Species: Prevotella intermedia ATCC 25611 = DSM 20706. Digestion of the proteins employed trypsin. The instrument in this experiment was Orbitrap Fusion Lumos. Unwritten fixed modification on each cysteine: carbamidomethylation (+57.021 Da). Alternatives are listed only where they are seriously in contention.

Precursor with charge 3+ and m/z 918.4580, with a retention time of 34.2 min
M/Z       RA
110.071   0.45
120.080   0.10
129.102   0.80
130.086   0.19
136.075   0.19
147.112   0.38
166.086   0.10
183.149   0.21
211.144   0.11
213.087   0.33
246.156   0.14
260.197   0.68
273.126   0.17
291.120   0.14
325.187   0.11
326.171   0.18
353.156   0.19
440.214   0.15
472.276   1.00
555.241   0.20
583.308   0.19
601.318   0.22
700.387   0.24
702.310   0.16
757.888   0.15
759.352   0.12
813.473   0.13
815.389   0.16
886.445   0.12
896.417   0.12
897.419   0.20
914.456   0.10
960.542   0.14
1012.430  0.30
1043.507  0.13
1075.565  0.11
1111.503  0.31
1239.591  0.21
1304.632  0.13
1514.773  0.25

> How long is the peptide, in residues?
A total of 24 residues.

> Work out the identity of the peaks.
147.112 y1 +K, 260.197 y2 +L, 472.276 y4 +PD, 601.318 y5 +E, 700.387 y6 +V, 813.473 y7 +I, 960.542 y8 +F, 1075.565 y9 +D, 1304.632 y11 +ND, 1514.773 y13 +PL, 757.888 y13(2+), 353.156 b3 +NTH, 1012.430 b9, 1111.503 b10 +V, 1239.591 b11 +K, 897.419 b16(2+), 129.102 y1-H2O, 130.086 y1-NH3, 583.308 y5-H2O, 183.149 PL-CO internal, 211.144 PL internal, 213.087 PD internal, 325.187 PLN internal, 326.171 VEP internal, 440.214 PLND internal, 555.241 PLNDD internal, 702.310 PLNDDF internal, 110.071 H immonium, 120.080 F immonium

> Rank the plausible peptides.
1. NTHSGEKEEVKPLNDDFIVEPDLK | 99%

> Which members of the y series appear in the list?
y1, y2, y4, y5, y6, y7, y8, y9, y11 and y13.

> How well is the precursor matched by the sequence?
Theoretical m/z = 918.4591, thus error = -1.2 ppm.

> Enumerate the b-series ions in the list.
b3, b9, b10, b11 and b16.

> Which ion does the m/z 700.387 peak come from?
That peak, m/z 700.387, is y6: the last 6 residues (VEPDLK), charge 1+.